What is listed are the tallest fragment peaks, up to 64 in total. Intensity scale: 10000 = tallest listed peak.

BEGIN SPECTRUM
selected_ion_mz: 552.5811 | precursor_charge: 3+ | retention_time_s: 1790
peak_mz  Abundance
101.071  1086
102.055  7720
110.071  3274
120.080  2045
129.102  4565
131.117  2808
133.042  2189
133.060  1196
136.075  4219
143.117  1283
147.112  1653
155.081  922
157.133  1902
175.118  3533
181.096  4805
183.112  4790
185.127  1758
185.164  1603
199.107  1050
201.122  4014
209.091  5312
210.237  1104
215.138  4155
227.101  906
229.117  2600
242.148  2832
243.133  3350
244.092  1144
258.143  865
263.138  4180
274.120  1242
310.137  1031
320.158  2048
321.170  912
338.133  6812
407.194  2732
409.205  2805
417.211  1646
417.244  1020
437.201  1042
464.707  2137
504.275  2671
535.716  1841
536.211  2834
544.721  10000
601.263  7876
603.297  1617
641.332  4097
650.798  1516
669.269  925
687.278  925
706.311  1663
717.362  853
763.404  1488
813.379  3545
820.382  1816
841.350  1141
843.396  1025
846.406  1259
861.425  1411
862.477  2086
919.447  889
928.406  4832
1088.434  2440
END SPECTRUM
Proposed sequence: EPEVLC[Carbamidomethyl]DGDHSLER, probability 0.99
Backbone bonds with an ion: 10 of 13
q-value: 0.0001
Protein match: Fructose-bisphosphate aldolase (LOC116288771, A0A6P8H7K2)
Measured neutral mass: 1654.721 Da
Stretches of unproven order: E1-P2, G8-D9, L12-E13
What each peak is:
544.721 → y9++
601.263 → y10++
102.055 → a1
338.133 → b3-H2O
209.091 → b2-H2O
928.406 → y8
183.112 → int(SL-H2O)
215.138 → int(LE-CO)
641.332 → y5
201.122 → int(SL)
813.379 → y7
175.118 → y1
243.133 → int(LE)
110.071 → H immonium
536.211 → y9-NH3++
407.194 → y7++
504.275 → y4
229.117 → int(EV)
1088.434 → y9
133.042 → C(cam) immonium
464.707 → y8++
535.716 → y9-H2O++
706.311 → y12-H2O++
650.798 → y11++
274.120 → int(LC[Carbamidomethyl])
199.107 → a2
437.201 → b4-H2O
417.244 → y3
321.170 → y5++
227.101 → b2

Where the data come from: The sample comes from Actinia fragacea. Experimental condition: extract: SDT buffer protein extract, trypsin digest. enzyme=trypsin. Measured on Q Exactive HF (HCD).